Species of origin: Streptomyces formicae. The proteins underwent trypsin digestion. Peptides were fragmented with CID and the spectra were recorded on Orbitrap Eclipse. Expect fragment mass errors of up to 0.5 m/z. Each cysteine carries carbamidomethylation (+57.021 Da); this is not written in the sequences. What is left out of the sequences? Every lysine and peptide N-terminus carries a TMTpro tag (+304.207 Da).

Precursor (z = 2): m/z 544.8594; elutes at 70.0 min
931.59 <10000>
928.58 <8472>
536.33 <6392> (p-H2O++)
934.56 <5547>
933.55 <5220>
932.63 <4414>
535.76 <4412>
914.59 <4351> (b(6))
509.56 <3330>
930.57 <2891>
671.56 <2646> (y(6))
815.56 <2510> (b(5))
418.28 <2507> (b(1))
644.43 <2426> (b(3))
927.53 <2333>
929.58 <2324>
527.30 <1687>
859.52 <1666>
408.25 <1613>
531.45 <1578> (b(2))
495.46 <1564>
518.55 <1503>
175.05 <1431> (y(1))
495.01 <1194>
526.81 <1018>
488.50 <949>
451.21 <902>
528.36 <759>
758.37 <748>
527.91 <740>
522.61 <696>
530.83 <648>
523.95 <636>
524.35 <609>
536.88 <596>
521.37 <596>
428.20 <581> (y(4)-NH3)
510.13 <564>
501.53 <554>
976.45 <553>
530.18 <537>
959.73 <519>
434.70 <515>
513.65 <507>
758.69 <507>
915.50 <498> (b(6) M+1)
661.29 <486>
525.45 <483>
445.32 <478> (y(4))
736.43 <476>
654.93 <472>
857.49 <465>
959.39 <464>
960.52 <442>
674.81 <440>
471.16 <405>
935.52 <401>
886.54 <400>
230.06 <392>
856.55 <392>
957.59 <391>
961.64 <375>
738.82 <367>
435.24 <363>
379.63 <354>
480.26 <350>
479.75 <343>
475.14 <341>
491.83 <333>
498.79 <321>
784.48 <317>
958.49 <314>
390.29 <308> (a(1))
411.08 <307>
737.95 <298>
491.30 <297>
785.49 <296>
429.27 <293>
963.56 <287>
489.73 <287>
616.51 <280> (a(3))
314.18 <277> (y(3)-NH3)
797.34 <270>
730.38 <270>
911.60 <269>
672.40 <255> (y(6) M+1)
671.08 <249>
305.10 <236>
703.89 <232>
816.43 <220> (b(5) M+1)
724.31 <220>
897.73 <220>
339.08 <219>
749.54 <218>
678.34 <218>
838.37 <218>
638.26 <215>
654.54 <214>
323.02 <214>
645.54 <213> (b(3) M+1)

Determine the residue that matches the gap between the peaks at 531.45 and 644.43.
Measured gap 112.98 versus residue mass 113.08: a match to leucine or isoleucine (L/I).

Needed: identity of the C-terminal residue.
It is arginine (R).

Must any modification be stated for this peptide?
No, nothing to report.

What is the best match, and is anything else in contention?
LLLNGVR 0.99

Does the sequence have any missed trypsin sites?
Missed cleavages: none.

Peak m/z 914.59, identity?
It is b(6) at m/z 914.59: the first 6 residues (LLLNGV), charge 1+.

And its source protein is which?
tRNA pseudouridine synthase B (truB, A0A291QGZ2), residues 255 to 261.

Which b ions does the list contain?
b1, b2, b3, b5 and b6.